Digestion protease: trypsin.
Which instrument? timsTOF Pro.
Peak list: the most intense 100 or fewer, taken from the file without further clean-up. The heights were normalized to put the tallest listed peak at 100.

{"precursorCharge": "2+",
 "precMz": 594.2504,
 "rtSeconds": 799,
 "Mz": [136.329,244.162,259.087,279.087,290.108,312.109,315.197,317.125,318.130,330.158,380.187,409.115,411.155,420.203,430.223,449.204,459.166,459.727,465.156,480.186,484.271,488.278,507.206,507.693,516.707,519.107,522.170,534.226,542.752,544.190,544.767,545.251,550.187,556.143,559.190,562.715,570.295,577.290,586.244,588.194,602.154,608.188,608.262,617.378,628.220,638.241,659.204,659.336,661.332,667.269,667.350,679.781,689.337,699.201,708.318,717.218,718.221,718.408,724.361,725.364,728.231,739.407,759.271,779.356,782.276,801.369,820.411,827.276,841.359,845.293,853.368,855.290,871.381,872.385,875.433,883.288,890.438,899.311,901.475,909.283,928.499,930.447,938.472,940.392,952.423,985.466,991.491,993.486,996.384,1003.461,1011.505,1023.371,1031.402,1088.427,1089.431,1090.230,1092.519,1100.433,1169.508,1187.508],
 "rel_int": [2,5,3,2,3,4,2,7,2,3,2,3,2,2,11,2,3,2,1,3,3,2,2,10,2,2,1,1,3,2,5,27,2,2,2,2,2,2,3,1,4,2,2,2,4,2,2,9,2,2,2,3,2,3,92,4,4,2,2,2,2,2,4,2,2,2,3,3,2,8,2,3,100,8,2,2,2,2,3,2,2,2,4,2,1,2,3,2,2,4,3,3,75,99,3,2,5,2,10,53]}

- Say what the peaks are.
  y2 at 244.162, y3 at 315.197, b3 at 317.125, b3 isotope at 318.130, y4 at 430.223, int YDDA at 465.156, b4 at 480.186, y8-H2O++ at 507.206, y8-NH3++ at 507.693, y5 at 545.251, y6 at 708.318, y7-H2O at 853.368, b7-H2O at 855.290, y7 at 871.381, y7 isotope at 872.385, b9-H2O at 1023.371, y8 at 1031.402, y9 at 1088.427, y9 isotope at 1089.431

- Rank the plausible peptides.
  VGC(cam)YYDDAPK (confidence 0.99)

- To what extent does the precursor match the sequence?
  Calculated m/z 594.2555 implies an error of -8.6 ppm.

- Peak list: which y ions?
  y2, y3, y4, y5, y6, y7, y8 and y9.